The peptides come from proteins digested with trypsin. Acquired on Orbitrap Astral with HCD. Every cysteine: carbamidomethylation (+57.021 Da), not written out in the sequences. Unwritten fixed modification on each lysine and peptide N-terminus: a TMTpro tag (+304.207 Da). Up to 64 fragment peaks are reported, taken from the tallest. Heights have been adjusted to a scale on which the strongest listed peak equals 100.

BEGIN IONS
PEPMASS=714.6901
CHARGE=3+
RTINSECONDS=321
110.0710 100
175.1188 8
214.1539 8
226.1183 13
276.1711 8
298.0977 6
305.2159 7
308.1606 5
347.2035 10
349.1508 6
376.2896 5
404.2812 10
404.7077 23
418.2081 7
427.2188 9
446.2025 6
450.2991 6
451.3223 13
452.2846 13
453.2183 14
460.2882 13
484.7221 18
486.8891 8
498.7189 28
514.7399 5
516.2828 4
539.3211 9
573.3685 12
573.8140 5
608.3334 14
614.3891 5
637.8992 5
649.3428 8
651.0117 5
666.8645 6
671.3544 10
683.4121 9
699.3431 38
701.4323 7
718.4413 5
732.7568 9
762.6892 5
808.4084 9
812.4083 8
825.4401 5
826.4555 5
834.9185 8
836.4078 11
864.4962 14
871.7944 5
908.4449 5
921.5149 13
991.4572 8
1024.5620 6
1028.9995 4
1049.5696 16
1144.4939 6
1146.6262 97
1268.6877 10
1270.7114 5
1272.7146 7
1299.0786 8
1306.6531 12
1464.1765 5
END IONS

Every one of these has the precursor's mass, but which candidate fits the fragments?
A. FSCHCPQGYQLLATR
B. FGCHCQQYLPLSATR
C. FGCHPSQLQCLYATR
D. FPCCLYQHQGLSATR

A fits best.

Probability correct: 99%
Assignments:
110.0710  Imm-H
175.1188  y1
226.1183  int(PQ)
276.1711  y2
298.0977  int(CH)
305.2159  intact tag
347.2035  y3
349.1508  int(QGY)
446.2025  int(PQGY)
452.2846  b1
460.2882  y4
498.7189  b5 2+
516.2828  y9-H2O 2+
539.3211  b2
573.3685  y5
573.8140  y10 2+
671.3544  a3
683.4121  y6-H2O
699.3431  b3
701.4323  y6
808.4084  a4
836.4078  b4
864.4962  y7
921.5149  y8
1049.5696  y9
1146.6262  y10
1306.6531  y11